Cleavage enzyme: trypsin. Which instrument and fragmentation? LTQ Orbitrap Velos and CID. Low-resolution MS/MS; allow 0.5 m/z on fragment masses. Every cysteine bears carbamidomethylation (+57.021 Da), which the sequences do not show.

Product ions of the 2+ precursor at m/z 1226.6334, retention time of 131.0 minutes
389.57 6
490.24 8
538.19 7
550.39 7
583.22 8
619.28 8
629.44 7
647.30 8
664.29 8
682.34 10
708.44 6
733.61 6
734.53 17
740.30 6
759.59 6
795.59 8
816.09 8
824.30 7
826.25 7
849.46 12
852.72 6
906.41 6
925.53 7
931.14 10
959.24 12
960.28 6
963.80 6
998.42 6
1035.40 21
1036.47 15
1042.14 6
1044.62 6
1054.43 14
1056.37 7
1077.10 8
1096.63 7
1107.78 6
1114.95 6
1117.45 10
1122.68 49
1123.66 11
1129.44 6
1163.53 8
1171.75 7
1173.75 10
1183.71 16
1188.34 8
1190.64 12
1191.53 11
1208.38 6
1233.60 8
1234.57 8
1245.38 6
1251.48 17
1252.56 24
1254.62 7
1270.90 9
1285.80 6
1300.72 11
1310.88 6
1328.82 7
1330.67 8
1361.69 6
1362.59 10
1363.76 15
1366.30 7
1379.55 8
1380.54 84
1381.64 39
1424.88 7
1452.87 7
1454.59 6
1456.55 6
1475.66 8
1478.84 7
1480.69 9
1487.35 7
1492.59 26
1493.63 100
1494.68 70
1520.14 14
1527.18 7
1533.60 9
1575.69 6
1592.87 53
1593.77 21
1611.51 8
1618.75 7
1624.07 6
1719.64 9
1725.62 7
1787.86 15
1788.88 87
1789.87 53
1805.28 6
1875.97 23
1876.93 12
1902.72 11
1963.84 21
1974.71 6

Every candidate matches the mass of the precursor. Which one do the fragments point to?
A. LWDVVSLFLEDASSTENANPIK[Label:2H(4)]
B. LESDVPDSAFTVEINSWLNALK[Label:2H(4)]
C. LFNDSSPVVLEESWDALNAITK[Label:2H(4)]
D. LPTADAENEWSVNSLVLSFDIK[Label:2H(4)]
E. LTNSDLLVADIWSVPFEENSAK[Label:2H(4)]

LFNDSSPVVLEESWDALNAITK[Label:2H(4)], labeled C.

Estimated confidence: very high
Assignments: y5 (550.39), y7 +AL (734.53), y8 +D (849.46), y9 +W (1035.40), y10 +S (1122.68), y11 +E (1251.48), y12 +E (1380.54), y13 +L (1493.63), y14 +V (1592.87), y16 +PV (1788.88), y17 +S (1875.97), y20^2+ +NDS (1096.63), b4 (490.24), b6 +SS (664.29), b9 +PVV (959.24), b12 +LEE (1330.67), b17 (1902.72), y11-18 (1233.60), y11-17 (1234.57), y12-18 (1362.59), y12-17 (1363.76), y13-18 (1475.66), b6-17 (647.30), b10-18 (1054.43), b11-18 (1183.71), a10 (1044.62), b9 isotope (960.28), y9 isotope (1036.47), y10 isotope (1123.66), y12 isotope (1381.64), y13 isotope (1494.68), y14 isotope (1593.77), y16 isotope (1789.87), y17 isotope (1876.93)